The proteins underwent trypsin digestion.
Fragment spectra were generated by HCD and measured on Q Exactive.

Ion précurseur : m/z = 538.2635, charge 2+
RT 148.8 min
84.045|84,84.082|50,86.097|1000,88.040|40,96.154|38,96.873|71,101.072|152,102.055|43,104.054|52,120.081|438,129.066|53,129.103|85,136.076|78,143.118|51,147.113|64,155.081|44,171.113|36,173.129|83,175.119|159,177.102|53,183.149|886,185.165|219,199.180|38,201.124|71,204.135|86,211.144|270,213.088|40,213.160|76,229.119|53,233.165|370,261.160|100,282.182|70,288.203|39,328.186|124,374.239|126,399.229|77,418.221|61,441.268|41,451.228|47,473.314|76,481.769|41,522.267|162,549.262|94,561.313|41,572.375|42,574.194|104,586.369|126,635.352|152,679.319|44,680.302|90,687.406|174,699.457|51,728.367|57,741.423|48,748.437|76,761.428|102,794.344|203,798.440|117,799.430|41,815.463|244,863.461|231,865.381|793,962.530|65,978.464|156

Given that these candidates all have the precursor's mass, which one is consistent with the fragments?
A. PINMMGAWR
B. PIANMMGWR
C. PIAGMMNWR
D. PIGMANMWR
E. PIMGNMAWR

The peptide is PIANMMGWR (B). The b and y ion matches total 4 for A, 9 for B, 6 for C, 4 for D and 4 for E.

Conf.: 0.99
Fragment annotation: 86.097 [imm(L/I)], 183.149 [a2], 865.381 [y7], 211.144 [b2], 794.344 [y6], 175.119 [y1], 978.464 [y8], 549.262 [y4], 680.302 [y5], 282.182 [b3], 418.221 [y3], 104.054 [imm(M)]